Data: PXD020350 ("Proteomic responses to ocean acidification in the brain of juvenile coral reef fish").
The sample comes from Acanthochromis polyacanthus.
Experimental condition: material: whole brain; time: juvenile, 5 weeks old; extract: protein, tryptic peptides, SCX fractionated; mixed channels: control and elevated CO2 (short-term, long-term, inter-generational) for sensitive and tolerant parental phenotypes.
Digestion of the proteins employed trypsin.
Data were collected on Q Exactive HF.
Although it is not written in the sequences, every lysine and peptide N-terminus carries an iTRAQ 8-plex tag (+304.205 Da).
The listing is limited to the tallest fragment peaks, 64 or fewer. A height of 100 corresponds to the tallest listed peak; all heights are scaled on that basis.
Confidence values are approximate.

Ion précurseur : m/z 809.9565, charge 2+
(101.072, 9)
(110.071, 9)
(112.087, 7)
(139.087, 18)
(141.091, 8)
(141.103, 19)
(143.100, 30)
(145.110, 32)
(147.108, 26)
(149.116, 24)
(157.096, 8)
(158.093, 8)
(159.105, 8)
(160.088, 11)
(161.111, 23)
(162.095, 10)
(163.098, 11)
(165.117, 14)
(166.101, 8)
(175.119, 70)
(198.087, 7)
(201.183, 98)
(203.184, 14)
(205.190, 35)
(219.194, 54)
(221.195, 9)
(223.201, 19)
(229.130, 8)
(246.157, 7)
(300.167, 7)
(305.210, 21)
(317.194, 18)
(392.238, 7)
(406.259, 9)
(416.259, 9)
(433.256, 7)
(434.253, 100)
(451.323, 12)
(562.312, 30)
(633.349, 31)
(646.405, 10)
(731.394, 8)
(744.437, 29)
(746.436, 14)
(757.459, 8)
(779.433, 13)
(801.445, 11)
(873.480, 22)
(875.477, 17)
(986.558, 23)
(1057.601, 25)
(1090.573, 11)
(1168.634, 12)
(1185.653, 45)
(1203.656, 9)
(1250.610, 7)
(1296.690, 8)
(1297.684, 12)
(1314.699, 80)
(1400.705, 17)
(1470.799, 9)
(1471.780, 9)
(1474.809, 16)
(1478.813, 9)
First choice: EQALESQLVAAR
Confidence in the match: 0.99
Other contenders: none close
Mods: only the fixed ones | Mass error: -0.5 ppm | Explained intensity: 43% | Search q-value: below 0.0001 | Order taken from the database: S6-Q7
Assigned peaks: {"101.072": "imm. Q", "112.087": "imm. R-NH3", "158.093": "y1-NH3", "175.119": "y1", "229.130": "y2-NH3", "246.157": "y2", "300.167": "y3-NH3", "305.210": "whole tag", "317.194": "y3", "406.259": "a1", "416.259": "y4", "434.253": "b1", "562.312": "b2", "633.349": "b3", "744.437": "y7", "746.436": "b4", "801.445": "prec-NH3++", "873.480": "y8", "875.477": "b5", "986.558": "y9", "1057.601": "y10", "1090.573": "b7", "1168.634": "y11-NH3", "1185.653": "y11", "1203.656": "b8"}